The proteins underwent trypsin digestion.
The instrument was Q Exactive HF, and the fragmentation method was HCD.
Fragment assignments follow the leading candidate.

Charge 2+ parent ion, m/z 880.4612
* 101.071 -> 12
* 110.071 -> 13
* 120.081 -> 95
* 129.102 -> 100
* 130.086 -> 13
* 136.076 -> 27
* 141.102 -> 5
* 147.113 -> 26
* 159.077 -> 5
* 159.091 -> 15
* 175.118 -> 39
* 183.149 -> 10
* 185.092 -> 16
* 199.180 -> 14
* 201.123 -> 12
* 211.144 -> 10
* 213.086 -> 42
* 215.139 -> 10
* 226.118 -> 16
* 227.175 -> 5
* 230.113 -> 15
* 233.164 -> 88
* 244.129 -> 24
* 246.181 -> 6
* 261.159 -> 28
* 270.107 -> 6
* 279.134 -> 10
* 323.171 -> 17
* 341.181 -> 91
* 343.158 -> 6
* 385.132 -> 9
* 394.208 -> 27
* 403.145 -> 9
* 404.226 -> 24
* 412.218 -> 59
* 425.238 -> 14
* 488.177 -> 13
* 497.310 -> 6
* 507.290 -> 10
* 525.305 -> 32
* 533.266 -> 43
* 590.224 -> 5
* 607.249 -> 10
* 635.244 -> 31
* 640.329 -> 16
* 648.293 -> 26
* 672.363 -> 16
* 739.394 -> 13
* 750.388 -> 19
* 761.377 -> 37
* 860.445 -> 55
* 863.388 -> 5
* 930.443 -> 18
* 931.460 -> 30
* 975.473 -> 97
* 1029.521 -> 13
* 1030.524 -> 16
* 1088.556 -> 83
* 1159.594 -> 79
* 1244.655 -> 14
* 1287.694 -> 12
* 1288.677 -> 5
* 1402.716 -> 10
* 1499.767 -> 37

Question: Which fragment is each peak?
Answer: 175.118 y1 | 404.226 y4 | 533.266 y5 | 648.293 y6 | 761.377 y7 | 860.445 y8 | 975.473 y9 | 1088.556 y10 | 1159.594 y11 | 1287.694 y12 | 1402.716 y13 | 1499.767 y14 | 750.388 y14^2 | 261.159 b2 | 233.164 a2 | 159.077 int TG | 183.149 int LP-CO | 185.092 int PD-CO | 211.144 int LP | 213.086 int PD | 230.113 int TGA | 244.129 int DK | 341.181 int PDK | 403.145 int DETG | 412.218 int PDKA | 525.305 int PDKAI | 640.329 int PDKAID | 120.081 imm F

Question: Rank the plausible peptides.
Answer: FLPDKAIDVLDETGAR
Chance of being right: 99%

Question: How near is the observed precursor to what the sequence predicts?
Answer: theoretical_mz=880.4649; error=-4.2 ppm.